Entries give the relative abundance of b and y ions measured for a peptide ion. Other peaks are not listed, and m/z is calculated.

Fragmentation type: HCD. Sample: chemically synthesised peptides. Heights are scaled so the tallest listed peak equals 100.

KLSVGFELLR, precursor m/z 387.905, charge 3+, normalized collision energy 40
175.119 (100) <y1>
201.147 (1) <y3 2+>
242.186 (9) <b2>
288.203 (43) <y2>
329.218 (6) <b3>
339.203 (1) <y5 2+>
401.287 (48) <y3>
417.248 (1) <y7 2+>
428.287 (3) <b4>
485.308 (7) <b5>
530.330 (36) <y4>
632.377 (2) <b6>
677.398 (3) <y5>
734.420 (5) <y6>

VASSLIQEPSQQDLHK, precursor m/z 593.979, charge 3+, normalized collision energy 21
147.113 (4) <y1>
171.113 (35) <b2>
258.145 (5) <b3>
345.177 (2) <b4>
458.261 (4) <b5>
476.746 (9) <y8 2+>
541.267 (3) <y9 2+>
571.345 (2) <b6>
605.297 (18) <y10 2+>
661.839 (32) <y11 2+>
699.404 (2) <b7>
718.381 (12) <y12 2+>
761.897 (17) <y13 2+>
805.413 (100) <y14 2+>
840.931 (30) <y15 2+>
952.485 (11) <y8>
1081.527 (2) <y9>
1209.586 (3) <y10>

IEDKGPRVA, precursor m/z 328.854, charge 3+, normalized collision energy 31
189.123 (2) <y2>
221.642 (2) <y4 2+>
243.134 (1) <b2>
314.200 (8) <y6 2+>
345.224 (4) <y3>
371.714 (4) <y7 2+>
436.235 (1) <y8 2+>
442.277 (32) <y4>
499.299 (100) <y5>
627.394 (14) <y6>
742.421 (4) <y7>

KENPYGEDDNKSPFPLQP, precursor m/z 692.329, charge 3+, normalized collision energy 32
116.071 (100) <y1>
244.129 (5) <y2>
258.145 (4) <b2>
372.188 (19) <b3>
454.266 (3) <y4>
632.304 (8) <b5>
689.299 (19) <b12 2+>
737.826 (7) <b13 2+>
811.360 (42) <b14 2+>
818.368 (8) <b7>
859.886 (3) <b15 2+>
916.429 (8) <b16 2+>
933.395 (3) <b8>
980.458 (4) <b17 2+>
1048.422 (4) <b9>

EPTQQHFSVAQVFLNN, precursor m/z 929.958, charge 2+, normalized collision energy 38
133.061 (46) <y1>
247.104 (100) <y2>
360.188 (16) <y3>
456.209 (5) <b4>
478.217 (8) <b8 2+>
507.256 (14) <y4>
527.751 (9) <b9 2+>
563.270 (26) <b10 2+>
584.267 (9) <b5>
627.299 (28) <b11 2+>
721.326 (26) <b6>
868.395 (30) <b7>
955.427 (21) <b8>
1054.495 (23) <b9>
1125.532 (47) <b10>
1253.591 (31) <b11>
1352.659 (15) <b12>

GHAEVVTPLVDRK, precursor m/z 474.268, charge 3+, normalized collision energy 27
147.113 (10) <y1>
152.111 (1) <y2 2+>
195.088 (17) <b2>
259.158 (3) <y4 2+>
266.125 (6) <b3>
297.156 (3) <b6 2+>
303.214 (8) <y2>
347.680 (19) <b7 2+>
364.227 (100) <y6 2+>
395.167 (11) <b4>
414.751 (18) <y7 2+>
418.241 (11) <y3>
494.236 (46) <b5>
517.309 (44) <y4>
593.304 (54) <b6>
613.859 (13) <y11 2+>
630.393 (20) <y5>
694.352 (26) <b7>
727.446 (77) <y6>
828.494 (9) <y7>
904.489 (3) <b9>

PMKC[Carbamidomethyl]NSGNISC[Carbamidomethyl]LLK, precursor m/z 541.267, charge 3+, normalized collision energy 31
147.113 (48) <y1>
187.144 (2) <y3 2+>
229.101 (7) <b2>
260.197 (22) <y2>
357.195 (3) <b3>
359.654 (4) <b6 2+>
367.217 (3) <y6 2+>
373.281 (8) <y3>
388.165 (3) <b7 2+>
445.186 (18) <b8 2+>
501.728 (5) <b9 2+>
517.226 (5) <b4>
533.312 (17) <y4>
545.244 (5) <b10 2+>
620.344 (100) <y5>
625.260 (9) <b11 2+>
633.302 (3) <y11 2+>
697.350 (25) <y12 2+>
733.428 (35) <y6>
762.870 (27) <y13 2+>
775.323 (6) <b7>
847.471 (16) <y7>
889.365 (12) <b8>
904.492 (15) <y8>
991.524 (7) <y9>
1105.567 (3) <y10>
1265.598 (5) <y11>

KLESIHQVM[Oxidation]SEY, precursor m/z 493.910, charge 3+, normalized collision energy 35
182.081 (100) <y1>
242.186 (5) <b2>
354.706 (4) <b6 2+>
371.229 (4) <b3>
418.735 (48) <b7 2+>
458.261 (2) <b4>
468.269 (38) <b8 2+>
541.787 (25) <b9 2+>
571.345 (4) <b5>
585.303 (9) <b10 2+>
649.824 (2) <b11 2+>
708.404 (14) <b6>
836.462 (4) <b7>
935.531 (4) <b8>

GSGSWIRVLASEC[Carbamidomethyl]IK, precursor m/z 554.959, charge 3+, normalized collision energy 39
145.061 (70) <b2>
147.113 (100) <y1>
202.082 (3) <b3>
260.197 (40) <y2>
289.114 (6) <b4>
420.228 (45) <y3>
538.300 (26) <y9 2+>
549.270 (15) <y4>
594.842 (55) <y10 2+>
622.325 (3) <b12 2+>
636.302 (40) <y5>
687.882 (48) <y11 2+>
707.339 (63) <y6>
731.398 (28) <y12 2+>
744.379 (21) <b7>
759.909 (57) <y13 2+>
803.424 (3) <y14 2+>
820.423 (17) <y7>
843.447 (11) <b8>
919.492 (9) <y8>
956.531 (5) <b9>

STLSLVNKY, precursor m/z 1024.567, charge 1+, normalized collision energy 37
182.081 (8) <y1>
189.087 (100) <b2>
302.171 (70) <b3>
310.176 (72) <y2>
389.203 (91) <b4>
424.219 (26) <y3>
502.287 (17) <b5>

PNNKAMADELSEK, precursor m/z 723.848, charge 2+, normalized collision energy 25
147.113 (10) <y1>
212.103 (10) <b2>
326.146 (14) <b3>
363.187 (20) <y3>
454.241 (46) <b4>
476.271 (12) <y4>
525.278 (21) <b5>
605.314 (29) <y5>
618.300 (37) <y11 2+>
656.318 (25) <b6>
675.322 (46) <y12 2+>
720.341 (13) <y6>
727.356 (8) <b7>
791.378 (32) <y7>
842.383 (36) <b8>
922.419 (59) <y8>
993.456 (100) <y9>
1084.509 (12) <b10>
1121.551 (9) <y10>

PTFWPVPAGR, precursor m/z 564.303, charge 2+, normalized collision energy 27
175.119 (1) <y1>
199.108 (11) <b2>
232.140 (1) <y2>
298.679 (3) <y6 2+>
303.178 (1) <y3>
346.176 (21) <b3>
391.719 (4) <y7 2+>
400.230 (8) <y4>
465.253 (1) <y8 2+>
499.299 (3) <y5>
515.777 (1) <y9 2+>
532.255 (14) <b4>
596.352 (100) <y6>
629.308 (2) <b5>
728.377 (2) <b6>
782.431 (23) <y7>
929.499 (18) <y8>
1030.547 (6) <y9>

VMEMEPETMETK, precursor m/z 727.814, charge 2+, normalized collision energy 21
147.113 (2) <y1>
231.116 (34) <b2>
248.160 (4) <y2>
360.159 (37) <b3>
377.203 (3) <y3>
418.197 (6) <y7 2+>
482.718 (2) <y8 2+>
491.199 (12) <b4>
508.244 (4) <y4>
548.238 (1) <y9 2+>
609.291 (4) <y5>
612.760 (15) <y10 2+>
620.242 (37) <b5>
678.280 (15) <y11 2+>
738.334 (2) <y6>
835.387 (100) <y7>
846.337 (1) <b7>
947.385 (2) <b8>
964.429 (34) <y8>
1078.425 (1) <b9>
1095.470 (30) <y9>
1207.468 (3) <b10>
1224.512 (46) <y10>
1355.553 (2) <y11>